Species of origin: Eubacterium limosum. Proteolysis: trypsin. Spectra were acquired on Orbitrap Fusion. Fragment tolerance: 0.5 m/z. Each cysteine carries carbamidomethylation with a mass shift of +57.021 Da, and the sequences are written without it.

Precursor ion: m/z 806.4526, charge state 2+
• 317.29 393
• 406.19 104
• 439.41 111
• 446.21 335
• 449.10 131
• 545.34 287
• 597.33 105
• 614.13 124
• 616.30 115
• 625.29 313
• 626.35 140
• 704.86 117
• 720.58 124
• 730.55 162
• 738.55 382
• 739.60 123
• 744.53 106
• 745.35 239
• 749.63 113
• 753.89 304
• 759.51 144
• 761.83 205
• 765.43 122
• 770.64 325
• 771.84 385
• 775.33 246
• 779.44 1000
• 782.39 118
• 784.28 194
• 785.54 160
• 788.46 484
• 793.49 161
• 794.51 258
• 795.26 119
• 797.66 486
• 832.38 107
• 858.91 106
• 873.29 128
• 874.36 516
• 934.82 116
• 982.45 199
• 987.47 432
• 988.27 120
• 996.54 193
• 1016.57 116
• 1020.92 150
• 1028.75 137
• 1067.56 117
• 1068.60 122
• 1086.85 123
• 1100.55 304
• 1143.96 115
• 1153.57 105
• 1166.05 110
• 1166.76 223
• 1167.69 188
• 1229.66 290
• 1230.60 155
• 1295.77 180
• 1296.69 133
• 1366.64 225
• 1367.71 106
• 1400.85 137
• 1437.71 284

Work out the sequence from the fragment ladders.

Precursor at m/z 806.4526 and 2+, hence neutral mass 1610.891 Da.

y ions: C-terminus first, starting mass water plus a proton (19.018):
y? 317.29: +298.27 = a gap (residues unknown)
y? 446.21: +128.92 = E
y? 545.34: +99.13 = V
y? 616.30: +70.96 = A
y? 745.35: +129.05 = E
y? 874.36: +129.01 = E
y? 987.47: +113.11 = L/I
y? 1100.55: +113.08 = L/I
y? 1229.66: +129.11 = E
Between the last y ion and the whole peptide (MH+): 382.24 = a gap (residues unknown)

Reading the b ions from the N-terminus, with a proton (1.007) as the start:
b? 625.29: +624.28 = a gap (residues unknown)
b? 738.55: +113.26 = L/I
b? 996.54: +257.99 = a mass that would fit E + E
b? 1067.56: +71.02 = A
b? 1166.76: +99.20 = V
b? 1295.77: +129.01 = E
b? 1366.64: +70.87 = A
b? 1437.71: +71.07 = A
Spacing between the final b ion and MH+ minus water: 156.18 = R

Sequence with mass gaps: <382.24>ELLEEAVEAAR. Any L could be I.

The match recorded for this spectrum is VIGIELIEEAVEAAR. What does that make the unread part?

VIGI weighs 382.258, for the gap of 382.24.
Its calculated mass is 1610.888 Da, and the precursor gives 1610.891.

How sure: secure, 99%
Annotated peaks:
y3	317.29
y4	446.21
y5	545.34
a6	597.33
y6	616.30
b6	625.29
b6 iso1	626.35
b7	738.55
b7 iso1	739.60
y7	745.35
parent-H2O++	797.66
y8	874.36
y9	987.47
y9 iso1	988.27
b9	996.54
b10	1067.56
y10	1100.55
b11	1166.76
b11 iso1	1167.69
y11	1229.66
y11 iso1	1230.60
b12	1295.77
b12 iso1	1296.69
b13	1366.64
b13 iso1	1367.71
b14	1437.71